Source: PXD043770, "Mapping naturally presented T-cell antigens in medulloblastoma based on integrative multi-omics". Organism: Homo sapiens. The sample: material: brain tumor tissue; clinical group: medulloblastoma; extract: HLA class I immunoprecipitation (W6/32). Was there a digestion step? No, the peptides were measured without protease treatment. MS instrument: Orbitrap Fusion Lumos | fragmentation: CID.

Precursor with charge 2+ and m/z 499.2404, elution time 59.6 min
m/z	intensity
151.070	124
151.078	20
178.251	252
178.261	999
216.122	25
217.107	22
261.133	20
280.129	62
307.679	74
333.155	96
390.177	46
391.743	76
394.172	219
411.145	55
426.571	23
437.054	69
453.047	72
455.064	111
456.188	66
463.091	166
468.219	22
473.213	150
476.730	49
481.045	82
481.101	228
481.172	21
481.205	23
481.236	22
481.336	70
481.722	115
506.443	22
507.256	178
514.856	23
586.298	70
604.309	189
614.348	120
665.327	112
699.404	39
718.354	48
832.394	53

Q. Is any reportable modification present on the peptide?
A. No.

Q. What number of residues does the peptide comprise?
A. The peptide is 9 residues long.

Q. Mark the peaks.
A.
  280.129 y2 +NF
  394.172 y3 +N
  507.256 y4 +I
  665.327 y6 +GT
  333.155 b3 +GQF
  390.177 b4 +G
  604.309 b6 +TI
  718.354 b7 +N
  832.394 b8 +N
  473.213 b5-H2O
  586.298 b6-H2O

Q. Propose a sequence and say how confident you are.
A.
* GQFGTINNF (0.99)

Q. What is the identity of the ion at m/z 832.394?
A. The ion b8 accounts for m/z 832.394: the first 8 residues (GQFGTINN), charge 1+.